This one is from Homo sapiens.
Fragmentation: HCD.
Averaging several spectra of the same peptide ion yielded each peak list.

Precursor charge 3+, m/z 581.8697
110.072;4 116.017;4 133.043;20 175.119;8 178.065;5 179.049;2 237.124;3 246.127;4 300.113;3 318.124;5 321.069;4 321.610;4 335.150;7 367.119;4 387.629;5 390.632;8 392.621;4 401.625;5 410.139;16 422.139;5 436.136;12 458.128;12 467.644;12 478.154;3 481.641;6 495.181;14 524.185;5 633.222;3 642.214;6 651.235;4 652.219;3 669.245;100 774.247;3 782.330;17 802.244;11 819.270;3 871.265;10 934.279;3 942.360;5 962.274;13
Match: C(+57.02)C(+57.02)HPSC(+57.02)C(+57.02)ISSC(+57.02)C(+57.02)R (firm)
Monoisotopic mass: 1742.5874 Da
Annotation: {"110.072": "Imm-H", "133.043": "a1", "175.119": "y1", "318.124": "y2-NH3", "321.069": "b2", "321.610": "b5++", "335.150": "y2", "392.621": "b6-H2O++", "401.625": "b6++", "458.128": "b3", "478.154": "y3-NH3", "481.641": "b7++", "495.181": "y3", "642.214": "b5", "651.235": "y5-H2O", "652.219": "y5-NH3", "669.245": "y5", "774.247": "a6", "782.330": "y6", "802.244": "b6", "934.279": "a7", "942.360": "y7", "962.274": "b7"}